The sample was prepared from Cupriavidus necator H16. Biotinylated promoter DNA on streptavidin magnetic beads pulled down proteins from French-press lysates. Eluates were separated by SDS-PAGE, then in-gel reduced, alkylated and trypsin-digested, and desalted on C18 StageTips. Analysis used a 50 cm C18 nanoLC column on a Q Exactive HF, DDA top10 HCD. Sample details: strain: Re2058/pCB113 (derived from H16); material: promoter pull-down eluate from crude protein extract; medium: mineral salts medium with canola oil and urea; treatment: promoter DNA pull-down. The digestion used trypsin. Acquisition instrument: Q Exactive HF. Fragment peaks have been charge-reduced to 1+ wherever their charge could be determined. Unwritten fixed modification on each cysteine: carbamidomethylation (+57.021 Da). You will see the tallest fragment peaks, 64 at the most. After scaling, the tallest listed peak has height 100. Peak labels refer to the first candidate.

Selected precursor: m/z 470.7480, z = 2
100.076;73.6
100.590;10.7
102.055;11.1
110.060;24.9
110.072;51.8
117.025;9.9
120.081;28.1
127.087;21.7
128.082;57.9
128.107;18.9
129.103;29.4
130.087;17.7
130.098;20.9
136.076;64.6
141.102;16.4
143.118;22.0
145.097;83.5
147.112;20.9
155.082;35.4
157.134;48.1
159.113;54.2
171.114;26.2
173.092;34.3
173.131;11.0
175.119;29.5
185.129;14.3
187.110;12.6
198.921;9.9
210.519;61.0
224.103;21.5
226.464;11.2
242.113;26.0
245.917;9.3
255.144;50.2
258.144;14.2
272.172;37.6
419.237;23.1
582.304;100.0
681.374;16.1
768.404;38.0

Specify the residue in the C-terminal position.
R, arginine.

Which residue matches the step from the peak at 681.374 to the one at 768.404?
Gap 87.030: serine (S), residue mass 87.032.

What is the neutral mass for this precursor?
939.481 Da, obtained as 2 × (m/z − 1.00728).

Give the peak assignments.
175.119 y1+; 272.172 y2+; 419.237 y3+; 582.304 y4+; 681.374 y5+; 768.404 y6+; 173.092 b2+; 255.144 y2-NH3+; 155.082 b2-H2O+; 242.113 b3-H2O+; 145.097 a2+; 159.113 int SV-CO; 187.110 int SV; 120.081 immonium F; 136.076 immonium Y

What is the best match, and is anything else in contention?
1) ATSVYFPR [0.99]

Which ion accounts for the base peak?
Ion y4+ is the peak at m/z 582.304: the last 4 residues (YFPR), charge 1+.

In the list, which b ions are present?
b2.

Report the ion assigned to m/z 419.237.
Assignment for m/z 419.237: y3+, i.e. the last 3 residues (FPR), charge 1+.